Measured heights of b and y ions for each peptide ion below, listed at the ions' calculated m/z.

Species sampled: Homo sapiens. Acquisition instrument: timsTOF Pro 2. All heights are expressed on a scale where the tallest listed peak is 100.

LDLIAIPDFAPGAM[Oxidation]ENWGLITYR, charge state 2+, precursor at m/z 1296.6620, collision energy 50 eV
342.202	89	b3
439.230	64	y3
455.286	100	b4
526.324	77	b5
639.408	86	b6
1022.542	14	y8
1069.593	29	b10
1298.620	14	y10
1523.731	15	y13
1594.768	15	y14

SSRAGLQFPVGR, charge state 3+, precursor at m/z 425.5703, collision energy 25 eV
230.119	16	b5²⁺
232.140	13	y2
286.661	12	b6²⁺
288.169	7	y5²⁺
331.172	6	b3
331.209	38	y3
402.210	12	b4
424.225	10	b8²⁺
428.262	100	y4
459.231	25	b5
550.820	28	y10²⁺
572.315	39	b6
575.330	68	y5
594.336	18	y11²⁺
700.374	50	b7
703.389	3	y6
847.442	10	b8

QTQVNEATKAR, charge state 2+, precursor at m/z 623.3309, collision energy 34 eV
358.172	45	b3
374.251	99	y3
475.299	26	y4
546.336	55	y5
675.378	77	y6
789.421	100	y7
888.490	51	y8
1016.548	36	y9
1117.596	13	y10